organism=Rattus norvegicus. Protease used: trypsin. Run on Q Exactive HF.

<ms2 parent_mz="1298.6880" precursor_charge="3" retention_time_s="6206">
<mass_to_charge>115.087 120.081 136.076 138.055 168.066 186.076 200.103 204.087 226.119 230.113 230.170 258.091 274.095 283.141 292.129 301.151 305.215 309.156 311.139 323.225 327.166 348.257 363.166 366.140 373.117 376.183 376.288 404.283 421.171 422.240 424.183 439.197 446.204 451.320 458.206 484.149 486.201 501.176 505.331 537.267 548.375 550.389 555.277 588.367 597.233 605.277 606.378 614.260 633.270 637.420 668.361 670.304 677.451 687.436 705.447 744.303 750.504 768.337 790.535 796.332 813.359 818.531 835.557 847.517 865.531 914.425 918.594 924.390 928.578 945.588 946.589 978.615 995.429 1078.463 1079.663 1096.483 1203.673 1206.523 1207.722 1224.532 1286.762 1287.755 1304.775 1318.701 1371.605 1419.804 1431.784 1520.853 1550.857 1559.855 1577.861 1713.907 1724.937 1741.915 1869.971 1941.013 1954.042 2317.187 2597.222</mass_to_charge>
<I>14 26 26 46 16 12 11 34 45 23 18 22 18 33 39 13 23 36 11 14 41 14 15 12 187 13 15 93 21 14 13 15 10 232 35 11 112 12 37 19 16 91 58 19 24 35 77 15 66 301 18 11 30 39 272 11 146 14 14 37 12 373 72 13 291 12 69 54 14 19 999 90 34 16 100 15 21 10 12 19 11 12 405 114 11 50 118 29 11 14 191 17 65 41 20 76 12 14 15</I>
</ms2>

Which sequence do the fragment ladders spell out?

The precursor is at m/z 1298.6880, its charge is 3+, and its neutral mass is 3893.042 Da.

We read the y series from the C-terminus, starting from water plus a proton (19.018):
y1 451.320: +432.302 = K(+304.21)
y2 550.389: +99.069 = V
y3 637.420: +87.031 = S
y4 750.504: +113.084 = L/I
y5 865.531: +115.027 = D
y6 978.615: +113.084 = L/I
y7 1079.663: +101.048 = T
y8 1207.722: +128.059 = Q
y9 1304.775: +97.053 = P
y10 1419.804: +115.029 = D
y11 1520.853: +101.049 = T
y12 1577.861: +57.008 = G
y13 1724.937: +147.076 = F
y15 1954.042: +229.105 = a gap that fits Q + T (order open)
Delta mass, final y ion to intact peptide (MH+): 1940.01 = an unresolved gap

b ladder, read from the N-terminal end, beginning with a proton (1.007):
b1 404.283: +403.276 = V with the terminal +304.21
b2 505.331: +101.048 = T
b3 606.378: +101.047 = T
b4 705.447: +99.069 = V
b5 818.531: +113.084 = L/I
b6 946.589: +128.058 = Q
b8 1203.673: +257.084 = a gap that fits C(+57.02) + P, or E + Q (order open)
b9 1318.701: +115.028 = D
b10 1431.784: +113.083 = L/I
b12 1741.915: +310.131 = a gap that fits F + Y (order open)
b13 1869.971: +128.056 = Q
b14 1941.013: +71.042 = A
b? 2317.187: +376.174 = an unresolved gap

Putting the steps together: (tmtpro)-VTTVLQ<gap 257.084>DL<gap 310.131>QA<gap 229.105>FGTDPQTLDLSVK(tmtpro). This is not a full sequence. L = Leu or Ile.

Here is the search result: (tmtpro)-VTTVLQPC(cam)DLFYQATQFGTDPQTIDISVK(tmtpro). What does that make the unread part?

PC(cam) weighs 257.083, for the gap of 257.084.
FY weighs 310.132, for the gap of 310.131.
TQ weighs 229.106, for the gap of 229.105.
Calculated mass 3893.042 Da; observed 3893.042 Da.

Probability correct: 0.99
What each peak is:
| m/z | ion |
|---|---|
| 120.081 | Imm-F |
| 136.076 | Imm-Y |
| 200.103 | int QA |
| 226.119 | int QP |
| 230.113 | int TQ |
| 258.091 | int PC(cam) |
| 283.141 | int QAT-H2O |
| 292.129 | int YQ |
| 301.151 | int QAT |
| 305.215 | intact tag |
| 309.156 | int PQT-H2O |
| 311.139 | int FY |
| 327.166 | int PQT |
| 363.166 | int YQA |
| 373.117 | int PC(cam)D |
| 376.183 | int DLF |
| 376.288 | a1 |
| 404.283 | b1 |
| 421.171 | int FGTD |
| 439.197 | int FYQ |
| 451.320 | y1 |
| 486.201 | int PC(cam)DL |
| 501.176 | int QPC(cam)D |
| 505.331 | b2 |
| 550.389 | y2 |
| 555.277 | int PQTID |
| 588.367 | b3-H2O |
| 606.378 | b3 |
| 633.270 | int PC(cam)DLF |
| 637.420 | y3 |
| 668.361 | int PQTIDI |
| 677.451 | a4 |
| 687.436 | b4-H2O |
| 705.447 | b4 |
| 750.504 | y4 |
| 790.535 | a5 |
| 796.332 | int PC(cam)DLFY |
| 818.531 | b5 |
| 847.517 | y5-H2O |
| 865.531 | y5 |
| 918.594 | a6 |
| 928.578 | b6-H2O |
| 946.589 | b6 |
| 978.615 | y6 |
| 1079.663 | y7 |
| 1203.673 | b8 |
| 1207.722 | y8 |
| 1286.762 | y9-H2O |
| 1287.755 | y9-NH3 |
| 1304.775 | y9 |
| 1318.701 | b9 |
| 1419.804 | y10 |
| 1431.784 | b10 |
| 1520.853 | y11 |
| 1559.855 | y12-H2O |
| 1577.861 | y12 |
| 1724.937 | y13 |
| 1741.915 | b12 |
| 1869.971 | b13 |
| 1941.013 | b14 |
| 1954.042 | y15 |
| 2317.187 | b17 |